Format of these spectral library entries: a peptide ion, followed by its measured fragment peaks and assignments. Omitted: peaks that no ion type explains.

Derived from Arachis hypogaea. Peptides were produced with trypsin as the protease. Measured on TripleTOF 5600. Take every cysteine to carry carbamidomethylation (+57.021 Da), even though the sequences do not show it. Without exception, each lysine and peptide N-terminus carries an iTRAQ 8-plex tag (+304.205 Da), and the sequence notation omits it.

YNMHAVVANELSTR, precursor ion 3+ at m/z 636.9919
110.071	999	Imm-H
136.076	199	Imm-Y
175.118	354	y1
305.209	200	whole tag
315.130	99	internal-ANE
468.271	166	b1
554.320	98	a2
582.318	487	b2
685.353	134	a3
713.356	344	b3
719.363	130	y6
790.395	233	y7
822.416	213	a4
850.410	355	b4
889.481	165	y8
921.458	232	b5
988.534	144	y9
1059.578	165	y10
P(correct): 0.99

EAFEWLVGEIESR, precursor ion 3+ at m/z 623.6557
158.095	131	y1-NH3
159.092	999	Imm-W
175.119	175	y1
245.121	165	y2-NH3
434.251	329	b1
477.296	115	a2
504.282	223	y4
505.287	364	b2
633.322	233	y5
652.361	246	b3
690.339	862	y6
781.407	506	b4
789.423	247	y7
902.499	176	y8
967.478	234	b5
P(correct): 0.99

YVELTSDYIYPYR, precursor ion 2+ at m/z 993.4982
136.078	376	Imm-Y
175.120	384	y1
418.209	327	y3-NH3
435.234	407	y3
440.280	392	a1
468.282	687	b1
567.347	422	b2
581.269	262	y4-NH3
598.292	284	y4
696.387	277	b3
711.396	131	y5
809.479	337	b4
874.442	999	y6
910.531	170	b5
1076.498	292	y8
1112.577	169	b7
1177.537	185	y9
1275.617	207	b8
1290.646	269	y10
1388.748	131	b9
1419.676	354	y11
P(correct): 0.99

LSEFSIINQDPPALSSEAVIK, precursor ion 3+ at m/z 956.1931
243.108	160	internal-NQ
358.132	149	internal-NQD
379.233	253	internal-PPAL
418.297	306	b1
451.310	810	y1
471.221	158	internal-INQD
505.331	157	b2
564.398	609	y2
634.364	291	b3
663.483	131	y3
708.420	999	y11^2
734.500	300	y4
781.449	202	b4
850.465	210	b5-H2O
863.539	221	y5
868.465	298	b5
950.574	158	y6
953.556	236	a6
963.548	235	b6-H2O
981.573	762	b6
1037.616	456	y7
1094.647	422	b7
1208.676	236	b8
1318.815	264	y10
1415.841	362	y11
1434.746	148	b10-NH3
1451.766	760	b10
1548.803	141	b11
P(correct): 0.99